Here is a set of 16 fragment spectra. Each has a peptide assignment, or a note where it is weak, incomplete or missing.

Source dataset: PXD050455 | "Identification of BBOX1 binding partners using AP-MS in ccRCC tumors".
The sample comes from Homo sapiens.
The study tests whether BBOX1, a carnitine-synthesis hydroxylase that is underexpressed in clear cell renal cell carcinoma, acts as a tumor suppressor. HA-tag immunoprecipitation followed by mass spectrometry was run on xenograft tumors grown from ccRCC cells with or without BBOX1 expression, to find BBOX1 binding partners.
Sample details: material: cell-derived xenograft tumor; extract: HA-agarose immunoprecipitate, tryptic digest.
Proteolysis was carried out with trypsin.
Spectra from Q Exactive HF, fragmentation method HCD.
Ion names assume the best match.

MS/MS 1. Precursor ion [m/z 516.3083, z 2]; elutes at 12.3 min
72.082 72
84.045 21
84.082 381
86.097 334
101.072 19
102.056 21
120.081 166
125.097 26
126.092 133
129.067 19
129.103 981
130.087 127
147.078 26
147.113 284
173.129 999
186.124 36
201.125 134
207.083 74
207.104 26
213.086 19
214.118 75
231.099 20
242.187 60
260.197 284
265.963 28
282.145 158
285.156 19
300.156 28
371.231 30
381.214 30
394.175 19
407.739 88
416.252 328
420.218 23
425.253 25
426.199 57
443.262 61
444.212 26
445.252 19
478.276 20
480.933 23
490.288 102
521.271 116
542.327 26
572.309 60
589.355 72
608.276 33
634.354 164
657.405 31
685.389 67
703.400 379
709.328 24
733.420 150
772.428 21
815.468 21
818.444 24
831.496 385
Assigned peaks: 173.129 a2; 129.103 y1-H2O; 831.496 y7; 84.082 K-NH3 immonium; 703.400 y6; 86.097 L/I immonium; 416.252 y7^2; 147.113 y1; 260.197 y2; 201.125 b2; 130.087 y1-NH3; 490.288 y4; 407.739 y7-NH3^2; 214.118 int(NV); 589.355 y5; 72.082 V immonium; 685.389 y6-H2O; 443.262 b4; 242.187 y2-H2O; 186.124 int(NV-CO); 371.231 y3-H2O; 542.327 b5; 444.212 int(NVTE); 425.253 b4-H2O; 102.056 E immonium; 772.428 b7; 84.045 E-H2O immonium; 231.099 int(TE); 213.086 int(TE-H2O)
What it could be:
* SIKNVTELK (prob. 0.99)
Error: -0.2 ppm
Protein match: Replication termination factor 2 (RTF2, Q9BY42)

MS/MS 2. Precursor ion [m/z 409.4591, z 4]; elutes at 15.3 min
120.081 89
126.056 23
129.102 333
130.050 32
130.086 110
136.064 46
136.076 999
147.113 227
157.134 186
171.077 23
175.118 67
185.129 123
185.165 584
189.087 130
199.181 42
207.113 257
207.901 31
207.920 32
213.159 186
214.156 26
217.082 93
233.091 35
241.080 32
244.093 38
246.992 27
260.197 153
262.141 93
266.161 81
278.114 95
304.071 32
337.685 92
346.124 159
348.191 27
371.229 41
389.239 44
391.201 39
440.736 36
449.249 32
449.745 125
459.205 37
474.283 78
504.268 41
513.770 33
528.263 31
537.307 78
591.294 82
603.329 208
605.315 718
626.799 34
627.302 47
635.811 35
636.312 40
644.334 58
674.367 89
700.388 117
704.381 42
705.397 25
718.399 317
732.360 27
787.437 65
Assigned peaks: 136.076 Y immonium; 129.102 y1-H2O; 147.113 y1; 157.134 a2; 449.745 y7-NH3^2; 185.129 b2; 130.086 y1-NH3; 262.141 y2; 337.685 y5^2; 120.081 F immonium; 674.367 y5; 537.307 y4; 787.437 y6; 636.312 y10-NH3^2 13C; 391.201 y3-H2O; 635.811 y10-NH3^2; 513.770 y8-H2O^2; 449.249 y7-H2O^2; 348.191 b3
What it could be:
* LAYNEEQIHKFDK (prob. 0.99)
Error: -1.7 ppm
Protein match: Serine/threonine-protein kinase TBK1 (TBK1, Q9UHD2)

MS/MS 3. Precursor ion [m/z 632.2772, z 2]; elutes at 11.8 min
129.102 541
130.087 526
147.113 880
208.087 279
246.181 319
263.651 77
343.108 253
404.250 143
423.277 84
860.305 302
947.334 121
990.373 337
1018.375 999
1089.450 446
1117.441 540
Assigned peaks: 1018.375 b9; 147.113 y1; 129.102 y1-H2O; 1117.441 b10; 130.087 y1-NH3; 1089.450 a10; 990.373 a9; 246.181 y2; 860.305 b7; 343.108 b3; 404.250 y4; 947.334 b8
What it could be:
* (pyro)-QAC(cam)MDRDSAVK (prob. 0.99)
Error: +1.2 ppm
Protein match: TRAF family member-associated NF-kappa-B activator (TANK, Q92844)

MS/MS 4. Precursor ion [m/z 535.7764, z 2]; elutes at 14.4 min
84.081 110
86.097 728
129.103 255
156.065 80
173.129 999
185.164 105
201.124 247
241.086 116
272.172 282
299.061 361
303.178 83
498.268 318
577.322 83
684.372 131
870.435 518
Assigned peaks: 173.129 a2; 86.097 L/I immonium; 870.435 y8; 498.268 y4; 272.172 y2; 201.124 b2; 684.372 y6
What it could be:
* SIGESVPEPR (prob. 0.90)
Error: -2.0 ppm
Protein match: Mannose-1-phosphate guanylyltransferase catalytic subunit beta (GMPPB, Q9Y5P6)

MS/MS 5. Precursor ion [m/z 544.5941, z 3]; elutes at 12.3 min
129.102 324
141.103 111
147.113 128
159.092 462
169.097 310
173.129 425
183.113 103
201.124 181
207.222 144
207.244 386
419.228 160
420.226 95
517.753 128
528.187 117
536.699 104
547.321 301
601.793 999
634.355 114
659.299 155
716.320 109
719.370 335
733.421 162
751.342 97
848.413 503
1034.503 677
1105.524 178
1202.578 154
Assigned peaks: 601.793 y11^2; 1034.503 y9; 848.413 y8; 159.092 W immonium; 173.129 a2; 719.370 y7; 129.102 y1-H2O; 169.097 int(PA); 547.321 y5; 201.124 b2; 1105.524 y10; 419.228 y4; 1202.578 y11; 147.113 y1; 517.753 y9^2; 141.103 int(PA-CO); 716.320 y13^2; 183.113 b2-H2O; 751.342 y14-NH3^2
What it could be:
* LSDNPAWEGDKGNTK (prob. 0.99)
Error: +1.1 ppm
Protein match: Replication termination factor 2 (RTF2, Q9BY42)

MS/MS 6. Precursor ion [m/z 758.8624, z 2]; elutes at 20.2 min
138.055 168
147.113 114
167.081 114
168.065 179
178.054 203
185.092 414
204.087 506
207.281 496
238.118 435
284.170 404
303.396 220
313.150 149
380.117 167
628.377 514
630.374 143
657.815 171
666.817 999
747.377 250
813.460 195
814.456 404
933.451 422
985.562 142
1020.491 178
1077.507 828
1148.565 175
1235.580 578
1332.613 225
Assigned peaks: 666.817 y12^2; 1077.507 y9; 1235.580 y11; 933.451 y7; 185.092 b2; 284.170 y2; 747.377 y6; 1332.613 y12; 1020.491 y8; 1148.565 y10; 657.815 y12-H2O^2; 313.150 int(PSAG); 147.113 y1; 167.081 b2-H2O
What it could be:
* (ac)-AAPSAGSWSTFQHK (prob. 0.99)
Error: -0.3 ppm
Protein match: Caspase-2 (CASP2, P42575)

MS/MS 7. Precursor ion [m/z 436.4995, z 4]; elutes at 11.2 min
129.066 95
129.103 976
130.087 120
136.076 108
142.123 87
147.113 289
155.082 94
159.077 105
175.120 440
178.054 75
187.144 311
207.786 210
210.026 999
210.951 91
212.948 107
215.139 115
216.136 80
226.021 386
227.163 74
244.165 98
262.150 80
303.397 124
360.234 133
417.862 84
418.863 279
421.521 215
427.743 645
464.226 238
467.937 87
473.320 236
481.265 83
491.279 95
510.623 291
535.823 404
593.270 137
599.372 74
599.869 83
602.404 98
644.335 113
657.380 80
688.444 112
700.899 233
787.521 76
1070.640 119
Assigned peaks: 175.120 y1; 535.823 y10^2; 187.144 a2; 473.320 y4; 700.899 y13^2; 360.234 y3; 1070.640 y10; 215.139 b2; 688.444 y6; 244.165 a3; 491.279 y14^3; 599.869 y11^2; 657.380 y12^2; 787.521 y7
What it could be:
* LTGASDKPGEVSKLGKR (prob. 0.99)
Error: +0.1 ppm
Protein match: Gamma-butyrobetaine dioxygenase (BBOX1, O75936)

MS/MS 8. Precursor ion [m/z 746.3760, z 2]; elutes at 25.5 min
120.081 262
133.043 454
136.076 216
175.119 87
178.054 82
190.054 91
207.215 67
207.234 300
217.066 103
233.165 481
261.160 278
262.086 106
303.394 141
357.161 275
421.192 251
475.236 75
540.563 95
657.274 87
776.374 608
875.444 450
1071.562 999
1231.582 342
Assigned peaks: 1071.562 y10; 776.374 y7; 233.165 a2; 133.043 C(cam) immonium; 875.444 y8; 261.160 b2; 357.161 int(C(cam)PV); 120.081 F immonium; 421.192 b3; 175.119 y1
What it could be:
* FIC(cam)PVVGLEMNGR (prob. 0.90)
Error: +0.0 ppm
Protein match: Replication termination factor 2 (RTF2, Q9BY42)

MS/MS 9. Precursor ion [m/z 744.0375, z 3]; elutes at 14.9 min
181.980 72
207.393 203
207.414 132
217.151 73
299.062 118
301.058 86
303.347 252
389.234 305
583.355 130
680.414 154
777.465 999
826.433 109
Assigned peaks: 777.465 y7; 389.234 y7^2; 680.414 y6; 583.355 y5; 826.433 y15^2
What it could be:
* IGSM(ox)SSVTSNKETDPPPPLTR (prob. 0.60)
* other (prob. 0.40)

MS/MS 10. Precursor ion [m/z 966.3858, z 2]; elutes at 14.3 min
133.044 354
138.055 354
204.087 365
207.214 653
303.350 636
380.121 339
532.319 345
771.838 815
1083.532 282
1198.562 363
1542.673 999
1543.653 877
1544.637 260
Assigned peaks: 1542.673 y13; 771.838 y13^2; 1198.562 y10; 133.044 C(cam) immonium; 532.319 y5; 1083.532 y9
What it could be:
* DNC(cam)PC(cam)SDC(cam)YLDSAKAR (prob. 0.90)
Error: -1.9 ppm
Protein match: Gamma-butyrobetaine dioxygenase (BBOX1, O75936)

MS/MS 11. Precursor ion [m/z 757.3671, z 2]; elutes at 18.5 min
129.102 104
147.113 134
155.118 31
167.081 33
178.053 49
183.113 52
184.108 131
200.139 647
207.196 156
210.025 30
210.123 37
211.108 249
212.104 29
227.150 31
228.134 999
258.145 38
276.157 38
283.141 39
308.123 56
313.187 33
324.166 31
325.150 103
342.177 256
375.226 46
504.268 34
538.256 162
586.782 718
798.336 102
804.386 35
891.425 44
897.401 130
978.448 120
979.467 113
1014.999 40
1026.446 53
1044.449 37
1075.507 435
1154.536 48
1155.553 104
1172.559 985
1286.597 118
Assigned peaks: 228.134 b2; 1172.559 y10; 586.782 y10^2; 200.139 a2; 1075.507 y9; 342.177 b3; 211.108 b2-NH3; 538.256 y9^2; 147.113 y1; 184.108 int(NP-CO); 978.448 y8; 1286.597 y11; 129.102 y1-H2O; 325.150 b3-NH3; 1154.536 y10-H2O; 375.226 y3; 891.425 y7; 276.157 y2; 258.145 y2-H2O; 210.123 b2-H2O; 804.386 y6; 504.268 y4; 324.166 b3-H2O; 212.104 int(NP)
What it could be:
* NLNPPSSNWEVEK (prob. 0.99)
Error: -0.8 ppm
Protein match: 5-azacytidine-induced protein 2 (AZI2, Q9H6S1)

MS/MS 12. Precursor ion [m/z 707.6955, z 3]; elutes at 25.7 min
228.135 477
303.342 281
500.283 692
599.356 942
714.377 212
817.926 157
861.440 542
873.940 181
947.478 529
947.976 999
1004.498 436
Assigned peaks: 947.976 y16^2 13C; 599.356 y5; 500.283 y4; 861.440 y7; 947.478 y16^2; 228.135 b2; 1004.498 y17^2; 714.377 y6; 873.940 y15^2
What it could be:
* INFNNATRDTIFDVPVER (prob. 0.90)
Error: -0.2 ppm
Protein match: Gamma-butyrobetaine dioxygenase (BBOX1, O75936)

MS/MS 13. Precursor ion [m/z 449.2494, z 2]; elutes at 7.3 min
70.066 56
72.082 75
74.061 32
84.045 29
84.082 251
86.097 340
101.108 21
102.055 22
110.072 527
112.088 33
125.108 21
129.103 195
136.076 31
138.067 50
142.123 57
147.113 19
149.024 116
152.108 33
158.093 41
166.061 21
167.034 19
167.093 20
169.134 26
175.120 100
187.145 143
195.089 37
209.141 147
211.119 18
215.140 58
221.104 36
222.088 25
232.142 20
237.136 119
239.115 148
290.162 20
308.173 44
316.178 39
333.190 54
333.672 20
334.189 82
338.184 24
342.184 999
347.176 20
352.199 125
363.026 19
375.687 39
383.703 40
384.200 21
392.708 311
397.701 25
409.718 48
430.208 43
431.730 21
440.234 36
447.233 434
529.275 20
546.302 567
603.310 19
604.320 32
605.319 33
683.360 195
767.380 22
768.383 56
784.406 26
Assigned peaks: 342.184 y6^2; 546.302 y5; 110.072 H immonium; 447.233 y4; 86.097 L/I immonium; 392.708 y7^2; 683.360 y6; 239.115 int(TH); 209.141 int(HV-CO); 187.145 a2; 352.199 b3; 237.136 int(HV); 175.120 y1; 334.189 b3-H2O; 72.082 V immonium; 215.140 b2; 333.190 y3; 430.208 y4-NH3; 158.093 y1-NH3; 383.703 y7-H2O^2; 221.104 int(TH-H2O); 112.088 R-NH3 immonium; 74.061 T immonium; 784.406 y7; 338.184 int(THV); 767.380 y7-NH3; 232.142 y2; 333.672 y6-NH3^2; 529.275 y5-NH3; 211.119 int(TH-CO)
What it could be:
* LTHVNTGR (prob. 0.99)
Error: +1.6 ppm
Protein match: Stromal cell-derived factor 2 (SDF2, Q99470)

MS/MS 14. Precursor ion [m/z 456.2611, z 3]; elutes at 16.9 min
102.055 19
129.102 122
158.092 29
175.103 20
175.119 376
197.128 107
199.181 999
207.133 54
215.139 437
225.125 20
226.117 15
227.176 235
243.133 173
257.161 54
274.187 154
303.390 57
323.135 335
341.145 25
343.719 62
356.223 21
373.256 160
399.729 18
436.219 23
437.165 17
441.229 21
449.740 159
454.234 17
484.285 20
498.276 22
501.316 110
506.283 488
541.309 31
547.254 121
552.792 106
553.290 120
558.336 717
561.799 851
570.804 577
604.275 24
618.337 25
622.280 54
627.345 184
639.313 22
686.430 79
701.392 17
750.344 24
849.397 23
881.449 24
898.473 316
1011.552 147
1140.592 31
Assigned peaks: 506.283 y8^2; 215.139 a2; 175.119 y1; 898.473 y7; 627.345 y10^2; 243.133 b2; 449.740 y7^2; 1011.552 y8; 158.092 y1-NH3; 618.337 y10-H2O^2; 881.449 y7-NH3; 441.229 y7-NH3^2; 225.125 b2-H2O; 102.055 E immonium
What it could be:
* LELLHEVEKTR (prob. 0.98)
Error: -0.1 ppm
Protein match: Kinesin-like protein KIF1B (KIF1B, O60333)

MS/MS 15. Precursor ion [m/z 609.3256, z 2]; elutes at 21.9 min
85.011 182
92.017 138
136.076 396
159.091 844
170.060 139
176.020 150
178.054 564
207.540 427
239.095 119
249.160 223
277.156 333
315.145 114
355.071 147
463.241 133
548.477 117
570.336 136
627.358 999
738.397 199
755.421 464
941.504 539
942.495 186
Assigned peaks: 627.358 y7; 159.091 W immonium; 941.504 y9; 755.421 y8; 136.076 Y immonium; 277.156 b2; 249.160 a2; 738.397 y8-NH3; 570.336 y6; 463.241 b3; 315.145 int(WQ)
What it could be:
* LYWQGGPALGR (prob. 0.90)
Error: +1.1 ppm
Protein match: CD70 antigen (CD70, P32970)

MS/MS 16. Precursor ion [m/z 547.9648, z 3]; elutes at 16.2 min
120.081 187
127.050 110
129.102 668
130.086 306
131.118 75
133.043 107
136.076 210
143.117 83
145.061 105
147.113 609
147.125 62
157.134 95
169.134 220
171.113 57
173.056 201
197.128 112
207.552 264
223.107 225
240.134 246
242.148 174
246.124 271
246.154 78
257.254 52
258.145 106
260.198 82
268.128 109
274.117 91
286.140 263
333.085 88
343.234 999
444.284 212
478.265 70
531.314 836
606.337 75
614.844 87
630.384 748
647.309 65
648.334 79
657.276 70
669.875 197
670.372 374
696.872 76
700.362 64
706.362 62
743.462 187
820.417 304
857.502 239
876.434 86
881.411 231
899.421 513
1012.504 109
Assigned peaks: 343.234 y3; 531.314 y5; 630.384 y6; 129.102 y1-H2O; 147.113 y1; 899.421 b8; 670.372 y12-NH3^2; 130.086 y1-NH3; 286.140 b3; 857.502 y8; 881.411 b8-H2O; 169.134 int(PV-CO); 444.284 y4; 173.056 b2; 669.875 y12-H2O^2; 743.462 y7; 242.148 int(LQ); 197.128 int(PV); 268.128 b3-H2O; 1012.504 b9; 258.145 a3; 145.061 a2; 614.844 y11^2; 143.117 int(GL-CO); 606.337 y11-NH3^2; 657.276 b6; 171.113 int(GL)
What it could be:
* DGLQNEKNIVSTPVK (prob. 0.99)
Error: -0.5 ppm
Protein match: Hydroxymethylglutaryl-CoA lyase, mitochondrial (HMGCL, P35914)